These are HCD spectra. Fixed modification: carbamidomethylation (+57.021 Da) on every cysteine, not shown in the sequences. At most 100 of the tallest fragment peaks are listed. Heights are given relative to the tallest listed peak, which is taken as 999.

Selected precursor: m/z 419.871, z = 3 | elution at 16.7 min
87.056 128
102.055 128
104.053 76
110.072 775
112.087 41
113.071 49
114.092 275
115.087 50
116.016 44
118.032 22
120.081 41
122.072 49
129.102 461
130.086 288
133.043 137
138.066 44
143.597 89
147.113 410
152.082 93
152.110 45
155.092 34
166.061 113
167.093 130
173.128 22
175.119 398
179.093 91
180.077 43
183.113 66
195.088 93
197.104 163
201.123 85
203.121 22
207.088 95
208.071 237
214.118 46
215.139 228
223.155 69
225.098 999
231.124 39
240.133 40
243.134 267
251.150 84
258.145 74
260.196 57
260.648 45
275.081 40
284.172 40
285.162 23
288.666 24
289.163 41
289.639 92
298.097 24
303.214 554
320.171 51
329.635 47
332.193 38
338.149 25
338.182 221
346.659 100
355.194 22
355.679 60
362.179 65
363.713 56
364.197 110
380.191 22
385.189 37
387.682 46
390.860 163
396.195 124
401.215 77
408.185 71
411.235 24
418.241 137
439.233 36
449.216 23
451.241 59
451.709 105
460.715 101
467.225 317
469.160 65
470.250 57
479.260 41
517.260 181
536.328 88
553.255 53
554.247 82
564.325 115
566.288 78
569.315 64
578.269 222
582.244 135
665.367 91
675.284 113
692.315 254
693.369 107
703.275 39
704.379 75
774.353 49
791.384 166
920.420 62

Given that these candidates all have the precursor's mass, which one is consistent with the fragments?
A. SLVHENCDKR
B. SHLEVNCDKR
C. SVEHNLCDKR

Chosen: B (SHLEVNCDKR).

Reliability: almost certain
Fragment matches: 87.056 [imm. N]; 102.055 [imm. E]; 110.072 [imm. H]; 112.087 [imm. R-NH3]; 133.043 [imm. C(cam)]; 143.597 [y2-NH3++]; 152.110 [y2++]; 175.119 [y1]; 197.104 [a2]; 207.088 [b2-H2O]; 214.118 [internal VN]; 215.139 [internal LE-CO]; 223.155 [internal HL-CO]; 225.098 [b2]; 243.134 [internal LE]; 251.150 [internal HL]; 275.081 [internal NC]; 289.639 [y4++]; 303.214 [y2]; 320.171 [b3-H2O]; 338.149 [y5-NH3++]; 338.182 [b3]; 346.659 [y5++]; 380.191 [internal HLE]; 387.682 [y6-NH3++]; 390.860 [y9+++]; 396.195 [y6++]; 401.215 [y3-NH3]; 418.241 [y3]; 439.233 [a4]; 449.216 [b4-H2O]; 451.709 [y7-H2O++]; 460.715 [y7++]; 467.225 [b4]; 479.260 [internal HLEV]; 517.260 [y8++]; 566.288 [b5]; 578.269 [y4]; 675.284 [y5-NH3]; 692.315 [y5]; 774.353 [y6-NH3]; 791.384 [y6]; 920.420 [y7]